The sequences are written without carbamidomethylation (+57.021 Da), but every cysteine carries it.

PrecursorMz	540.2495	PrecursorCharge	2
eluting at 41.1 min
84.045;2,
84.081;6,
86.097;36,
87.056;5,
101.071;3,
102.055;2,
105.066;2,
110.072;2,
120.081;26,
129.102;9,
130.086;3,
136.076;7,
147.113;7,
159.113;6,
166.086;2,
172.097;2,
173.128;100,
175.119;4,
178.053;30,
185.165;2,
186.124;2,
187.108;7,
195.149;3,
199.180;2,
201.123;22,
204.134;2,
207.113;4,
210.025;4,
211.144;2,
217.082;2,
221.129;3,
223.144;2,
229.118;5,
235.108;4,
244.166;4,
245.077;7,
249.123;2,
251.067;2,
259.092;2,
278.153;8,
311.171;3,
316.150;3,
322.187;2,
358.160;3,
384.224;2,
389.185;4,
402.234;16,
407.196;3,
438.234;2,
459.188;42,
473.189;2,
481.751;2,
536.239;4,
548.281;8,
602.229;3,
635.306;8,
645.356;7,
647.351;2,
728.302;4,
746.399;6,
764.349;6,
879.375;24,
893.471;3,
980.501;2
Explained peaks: 84.045 imm(E-H2O); 84.081 imm(K-NH3); 86.097 imm(L/I); 102.055 imm(E); 129.102 y1-H2O; 130.086 y1-NH3; 147.113 y1; 173.128 a2; 201.123 b2; 217.082 int DE-CO; 229.118 int LD; 245.077 int DE; 259.092 int EE; 278.153 y2; 316.150 b3; 358.160 int LDE; 389.185 y3-H2O; 407.196 y3; 473.189 int DEVE; 536.239 y4; 635.306 y5; 764.349 y6; 879.375 y7
Candidate: SLDEVEEMK
Posterior probability: 99%
Modifications: none
Calculated mass: 1078.4852 Da
Intensity explained: 53%
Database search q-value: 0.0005
Taxon: Porites lobata
Observed mass: 1078.484 Da
Stretches of unproven order: S1-L2

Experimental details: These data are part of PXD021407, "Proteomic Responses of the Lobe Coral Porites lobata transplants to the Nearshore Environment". Species of origin: Porites lobata. Conditions of this sample: material: coral fragment; extract: host S9 post-mitochondrial protein fraction, tryptic digest. Proteolysis was carried out with trypsin. The instrument in this experiment was Q Exactive; ions were fragmented by HCD.